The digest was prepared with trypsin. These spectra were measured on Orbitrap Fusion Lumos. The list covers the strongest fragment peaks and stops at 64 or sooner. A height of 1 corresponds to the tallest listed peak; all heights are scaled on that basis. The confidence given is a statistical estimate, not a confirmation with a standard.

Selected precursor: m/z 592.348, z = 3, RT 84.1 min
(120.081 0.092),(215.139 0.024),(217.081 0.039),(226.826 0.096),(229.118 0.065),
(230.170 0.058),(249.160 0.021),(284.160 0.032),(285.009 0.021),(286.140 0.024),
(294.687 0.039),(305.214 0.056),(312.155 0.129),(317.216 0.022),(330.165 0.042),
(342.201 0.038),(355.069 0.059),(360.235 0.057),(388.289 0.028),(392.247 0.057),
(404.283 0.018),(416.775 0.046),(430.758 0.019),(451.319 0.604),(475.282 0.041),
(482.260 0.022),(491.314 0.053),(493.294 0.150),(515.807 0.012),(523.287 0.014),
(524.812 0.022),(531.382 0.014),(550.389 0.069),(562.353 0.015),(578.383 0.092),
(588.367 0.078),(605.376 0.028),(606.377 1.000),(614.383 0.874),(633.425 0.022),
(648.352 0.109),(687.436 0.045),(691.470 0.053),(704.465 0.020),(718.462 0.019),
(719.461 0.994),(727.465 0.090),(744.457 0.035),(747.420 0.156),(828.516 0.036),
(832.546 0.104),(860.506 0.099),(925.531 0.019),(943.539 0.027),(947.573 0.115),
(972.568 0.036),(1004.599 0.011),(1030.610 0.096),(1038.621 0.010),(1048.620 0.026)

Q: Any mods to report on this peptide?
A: Yes; a TMTpro tag on the N-terminus, oxidation on M8 and a TMTpro tag on K10.

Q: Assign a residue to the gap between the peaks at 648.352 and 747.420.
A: Between the peaks lies a gap of 99.068, matching valine (V), for which the residue mass is 99.068.

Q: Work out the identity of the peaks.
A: 451.319 [y1 +K[+304.2071]], 550.389 [y2 +V], 404.283 [b1 +[+304.2071]-V], 648.352 [b3 +ED], 747.420 [b4 +V], 860.506 [b5 +L], 633.425 [y3-CH4SO], 704.465 [y4-CH4SO], 120.081 [F immonium], 305.214 [cleaved tag]

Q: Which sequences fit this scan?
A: [+304.2071]-VEDVLFAM[+15.9949]VK[+304.2071], 0.99
Probably mixed in: [+304.2071]-STLIIDTLYK[+304.2071], 3+, precursor 592.36. Ions: 493.294 [b2], 606.377 [b3], 614.383 [y2], 719.461 [b4], 727.465 [y3], 828.516 [y4], 832.546 [b5], 943.539 [y5], 947.573 [b6], 1048.620 [b7]